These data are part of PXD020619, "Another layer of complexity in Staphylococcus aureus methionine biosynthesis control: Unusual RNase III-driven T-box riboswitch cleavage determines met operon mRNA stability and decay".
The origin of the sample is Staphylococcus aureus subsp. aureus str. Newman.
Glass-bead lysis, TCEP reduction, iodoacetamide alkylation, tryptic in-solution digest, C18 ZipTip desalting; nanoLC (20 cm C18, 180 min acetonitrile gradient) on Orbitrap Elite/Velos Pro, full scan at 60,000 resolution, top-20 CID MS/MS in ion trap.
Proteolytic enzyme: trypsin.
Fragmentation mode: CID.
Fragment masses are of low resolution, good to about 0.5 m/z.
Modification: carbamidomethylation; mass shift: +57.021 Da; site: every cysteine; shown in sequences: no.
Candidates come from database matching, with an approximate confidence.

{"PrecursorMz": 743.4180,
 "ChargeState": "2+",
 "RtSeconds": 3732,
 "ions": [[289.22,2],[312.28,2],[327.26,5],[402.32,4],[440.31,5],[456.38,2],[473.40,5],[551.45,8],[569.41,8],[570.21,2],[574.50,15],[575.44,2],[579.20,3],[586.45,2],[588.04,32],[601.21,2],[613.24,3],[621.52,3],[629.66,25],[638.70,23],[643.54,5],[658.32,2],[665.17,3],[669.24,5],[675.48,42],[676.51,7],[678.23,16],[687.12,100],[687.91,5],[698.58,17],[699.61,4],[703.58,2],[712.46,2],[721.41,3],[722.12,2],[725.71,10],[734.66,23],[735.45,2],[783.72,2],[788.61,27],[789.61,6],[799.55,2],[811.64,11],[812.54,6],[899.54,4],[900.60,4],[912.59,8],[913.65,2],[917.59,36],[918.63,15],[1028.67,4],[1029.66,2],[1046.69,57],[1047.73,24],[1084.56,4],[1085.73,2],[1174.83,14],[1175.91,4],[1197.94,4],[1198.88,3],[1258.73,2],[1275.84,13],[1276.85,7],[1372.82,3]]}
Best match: IPTKEEITTAINR 0.99
Molecular formula: C64H112N18O22
Calculated mass: 1484.8199 Da
Precursor mass error: +1.1 ppm
Bonds covered: 11 of 12
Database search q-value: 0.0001
Protein: 5-methyltetrahydropteroyltriglutamate--homocysteine methyltransferase (metE, A6QE38)
Protein positions: 687-699
Organism: Staphylococcus aureus
Residues the ladder does not order: N12-R13
Interpreted peaks:
| m/z | ion |
|---|---|
| 687.12 | y12(2+) |
| 1046.69 | y9 |
| 675.48 | y6 |
| 917.59 | y8 |
| 588.04 | y10(2+) |
| 788.61 | y7 |
| 629.66 | y11-H2O(2+) |
| 1047.73 | y9 M+1 |
| 638.70 | y11(2+) |
| 734.66 | precursor-H2O(2+) |
| 698.58 | b6 |
| 678.23 | y12-H2O(2+) |
| 574.50 | y5 |
| 918.63 | y8 M+1 |
| 1174.83 | y10 |
| 1275.84 | y11 |
| 811.64 | b7 |
| 912.59 | b8 |
| 551.45 | b5-H2O |
| 569.41 | b5 |
| 676.51 | y6 M+1 |
| 1276.85 | y11 M+1 |
| 789.61 | y7 M+1 |
| 812.54 | b7 M+1 |
| 440.31 | b4 |
| 473.40 | y4 |
| 699.61 | b6 M+1 |
| 402.32 | y3 |
| 1028.67 | y9-H2O |
| 900.60 | y8-NH3 |
| 1175.91 | y10 M+1 |
| 1197.94 | b11 |
| 899.54 | y8-H2O |
| 1198.88 | b11 M+1 |
| 1372.82 | y12 |
| 289.22 | y2 |
| 1258.73 | y11-NH3 |
| 456.38 | y4-NH3 |
| 570.21 | b5 M+1 |
| 575.44 | y5 M+1 |
| 913.65 | b8 M+1 |
| 312.28 | b3 |